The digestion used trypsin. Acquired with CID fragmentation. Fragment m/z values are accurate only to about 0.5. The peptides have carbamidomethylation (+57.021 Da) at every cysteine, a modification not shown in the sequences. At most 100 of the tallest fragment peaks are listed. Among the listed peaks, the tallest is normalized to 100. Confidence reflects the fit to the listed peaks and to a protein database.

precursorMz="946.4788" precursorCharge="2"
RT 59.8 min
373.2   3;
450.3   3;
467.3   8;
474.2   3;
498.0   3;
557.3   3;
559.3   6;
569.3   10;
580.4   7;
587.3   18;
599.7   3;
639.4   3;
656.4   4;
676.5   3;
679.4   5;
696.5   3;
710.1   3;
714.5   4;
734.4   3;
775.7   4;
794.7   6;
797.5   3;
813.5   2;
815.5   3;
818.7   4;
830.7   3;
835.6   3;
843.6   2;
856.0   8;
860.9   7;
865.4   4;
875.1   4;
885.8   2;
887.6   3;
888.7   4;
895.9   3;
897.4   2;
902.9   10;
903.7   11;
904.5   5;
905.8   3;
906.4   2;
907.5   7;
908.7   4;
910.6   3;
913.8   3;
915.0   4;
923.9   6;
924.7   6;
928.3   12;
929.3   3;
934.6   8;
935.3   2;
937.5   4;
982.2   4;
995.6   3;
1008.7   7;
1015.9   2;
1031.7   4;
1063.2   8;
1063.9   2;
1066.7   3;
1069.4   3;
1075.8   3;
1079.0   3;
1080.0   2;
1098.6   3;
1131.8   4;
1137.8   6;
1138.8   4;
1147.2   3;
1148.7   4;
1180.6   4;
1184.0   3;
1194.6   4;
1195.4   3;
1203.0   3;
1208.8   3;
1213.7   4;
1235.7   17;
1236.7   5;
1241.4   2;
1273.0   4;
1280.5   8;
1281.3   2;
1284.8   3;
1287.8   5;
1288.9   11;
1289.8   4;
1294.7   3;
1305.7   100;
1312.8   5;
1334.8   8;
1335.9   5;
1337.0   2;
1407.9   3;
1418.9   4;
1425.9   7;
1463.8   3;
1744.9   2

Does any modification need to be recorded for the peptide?
None.

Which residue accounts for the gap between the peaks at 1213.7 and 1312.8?
The gap comes to 99.1. The residue that fits is valine (V), residue mass 99.1.

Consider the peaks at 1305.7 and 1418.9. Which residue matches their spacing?
Gap: 113.2 | Match: leucine or isoleucine (L/I) | Residue mass: 113.1

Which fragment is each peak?
467.3 [y3 +REY], 580.4 [y4 +I], 679.4 [y5 +V], 907.5 [y7 +LD], 1008.7 [y8 +T], 1208.8 [y10 +AE], 1305.7 [y11 +P], 1418.9 [y12 +L], 474.2 [b4], 587.3 [b5 +L], 1098.6 [b10], 1213.7 [b11 +D], 1312.8 [b12 +V], 1425.9 [b13 +I], 450.3 [y3-NH3], 1287.8 [y11-H2O], 1288.9 [y11-NH3], 569.3 [b5-H2O], 1294.7 [b12-H2O], 1407.9 [b13-H2O], 559.3 [a5], 656.4 [a6], 1289.8 [y11-NH3+i]

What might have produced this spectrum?
- TGEWLPAETLDVIREY [confident, 99%]

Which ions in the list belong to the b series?
b4, b5, b10, b11, b12 and b13.

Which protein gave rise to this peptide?
Isocitrate dehydrogenase [NADP] (icd, P39126), residues 71 to 86.

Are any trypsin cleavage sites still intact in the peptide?
missed=1; after R14.

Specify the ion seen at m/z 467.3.
m/z 467.3 is labelled y3, which refers to the last 3 residues (REY), charge 1+.